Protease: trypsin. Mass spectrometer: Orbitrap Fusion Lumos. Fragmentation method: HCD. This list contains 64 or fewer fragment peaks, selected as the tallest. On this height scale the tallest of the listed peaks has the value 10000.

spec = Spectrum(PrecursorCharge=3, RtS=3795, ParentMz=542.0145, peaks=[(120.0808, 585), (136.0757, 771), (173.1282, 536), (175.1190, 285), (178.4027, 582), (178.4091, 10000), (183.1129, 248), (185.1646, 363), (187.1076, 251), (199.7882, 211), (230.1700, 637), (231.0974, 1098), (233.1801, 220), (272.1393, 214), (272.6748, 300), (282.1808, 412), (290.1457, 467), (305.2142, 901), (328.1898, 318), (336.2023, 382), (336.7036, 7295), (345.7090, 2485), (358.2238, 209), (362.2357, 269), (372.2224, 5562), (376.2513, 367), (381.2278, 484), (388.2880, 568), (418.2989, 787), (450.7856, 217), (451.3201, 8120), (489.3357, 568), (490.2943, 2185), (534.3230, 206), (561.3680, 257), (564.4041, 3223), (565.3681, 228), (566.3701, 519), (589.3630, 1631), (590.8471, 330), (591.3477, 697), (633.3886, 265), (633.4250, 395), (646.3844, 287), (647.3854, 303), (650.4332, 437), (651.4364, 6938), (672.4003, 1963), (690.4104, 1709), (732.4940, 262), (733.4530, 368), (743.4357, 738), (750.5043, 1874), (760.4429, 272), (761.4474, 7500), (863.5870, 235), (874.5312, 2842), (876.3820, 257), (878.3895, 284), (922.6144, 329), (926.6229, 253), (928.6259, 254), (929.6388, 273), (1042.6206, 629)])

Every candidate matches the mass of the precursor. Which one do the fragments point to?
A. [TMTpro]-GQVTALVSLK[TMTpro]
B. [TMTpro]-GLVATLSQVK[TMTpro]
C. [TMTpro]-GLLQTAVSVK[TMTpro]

A
Matched b and y ion counts: 11 for A, 2 for B and 2 for C.

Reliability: confident
What each peak is:
| m/z | ion |
|---|---|
| 451.3201 | y1 +K[TMTpro] |
| 564.4041 | y2 +L |
| 651.4364 | y3 +S |
| 750.5043 | y4 +V |
| 863.5870 | y5 +L |
| 362.2357 | b1 +[TMTpro]-G |
| 490.2943 | b2 +Q |
| 589.3630 | b3 +V |
| 690.4104 | b4 +T |
| 761.4474 | b5 +A |
| 874.5312 | b6 +L |
| 633.4250 | y3-H2O |
| 732.4940 | y4-H2O |
| 672.4003 | b4-H2O |
| 743.4357 | b5-H2O |
| 1042.6206 | b8-H2O |
| 561.3680 | a3 |
| 733.4530 | a5 |
| 187.1076 | internal VS |
| 305.2142 | whole tag |